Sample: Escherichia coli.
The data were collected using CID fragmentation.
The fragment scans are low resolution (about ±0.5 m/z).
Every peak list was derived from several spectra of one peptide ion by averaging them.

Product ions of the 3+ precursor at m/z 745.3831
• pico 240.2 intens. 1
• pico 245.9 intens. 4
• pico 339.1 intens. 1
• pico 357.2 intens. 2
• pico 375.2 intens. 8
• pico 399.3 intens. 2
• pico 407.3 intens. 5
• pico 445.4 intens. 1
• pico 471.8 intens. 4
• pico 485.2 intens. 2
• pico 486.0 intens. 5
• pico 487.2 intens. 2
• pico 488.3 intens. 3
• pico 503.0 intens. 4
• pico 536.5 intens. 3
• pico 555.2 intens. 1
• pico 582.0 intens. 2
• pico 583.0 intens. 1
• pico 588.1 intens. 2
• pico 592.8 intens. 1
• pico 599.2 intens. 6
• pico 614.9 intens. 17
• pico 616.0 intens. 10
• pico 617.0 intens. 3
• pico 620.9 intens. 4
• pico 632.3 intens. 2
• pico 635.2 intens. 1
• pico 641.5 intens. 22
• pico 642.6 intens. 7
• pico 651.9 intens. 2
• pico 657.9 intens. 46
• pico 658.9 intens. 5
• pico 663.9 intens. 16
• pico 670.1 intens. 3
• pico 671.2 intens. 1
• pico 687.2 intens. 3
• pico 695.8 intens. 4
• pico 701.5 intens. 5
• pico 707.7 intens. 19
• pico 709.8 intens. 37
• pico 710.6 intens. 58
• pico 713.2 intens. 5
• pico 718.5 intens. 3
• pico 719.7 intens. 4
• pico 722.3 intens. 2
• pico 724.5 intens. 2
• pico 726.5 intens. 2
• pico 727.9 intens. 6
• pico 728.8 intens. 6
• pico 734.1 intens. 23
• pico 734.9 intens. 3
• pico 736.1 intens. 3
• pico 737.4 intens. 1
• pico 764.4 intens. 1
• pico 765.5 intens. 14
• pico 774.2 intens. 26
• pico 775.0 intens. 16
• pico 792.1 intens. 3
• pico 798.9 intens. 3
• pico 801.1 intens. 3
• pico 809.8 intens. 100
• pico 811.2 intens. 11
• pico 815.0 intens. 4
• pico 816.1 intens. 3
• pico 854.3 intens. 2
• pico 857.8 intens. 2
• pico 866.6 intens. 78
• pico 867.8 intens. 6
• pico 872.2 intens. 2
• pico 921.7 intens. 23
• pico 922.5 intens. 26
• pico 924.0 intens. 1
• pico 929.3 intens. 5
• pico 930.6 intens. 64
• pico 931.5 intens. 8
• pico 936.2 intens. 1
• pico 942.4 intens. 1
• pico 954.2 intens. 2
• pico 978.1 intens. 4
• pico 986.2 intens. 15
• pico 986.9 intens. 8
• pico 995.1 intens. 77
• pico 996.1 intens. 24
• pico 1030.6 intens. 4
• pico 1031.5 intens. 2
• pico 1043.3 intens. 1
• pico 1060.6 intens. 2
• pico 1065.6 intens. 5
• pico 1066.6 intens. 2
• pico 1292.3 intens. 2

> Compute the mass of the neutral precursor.
2233.127 Da, found by subtracting 1.00728 from the m/z and multiplying the difference by 3.

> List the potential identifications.
NMEQIAEHPLEENLAALRR (99%)

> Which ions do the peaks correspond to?
mz,ion
357.2,b3-H2O
375.2,b3
407.3,y7^2
471.8,y8^2
536.5,y9^2
599.2,b5-NH3
614.9,y16-H2O^3
641.5,y11^2
657.9,y17-H2O^3
663.9,y17^3
687.2,b6
707.7,y18^3
709.8,y12^2
765.5,y13-H2O^2
774.2,y13^2
809.8,y14^2
866.6,y15^2
921.7,y16-H2O^2
930.6,y16^2
986.2,y17-H2O^2
995.1,y17^2
1030.6,b18^2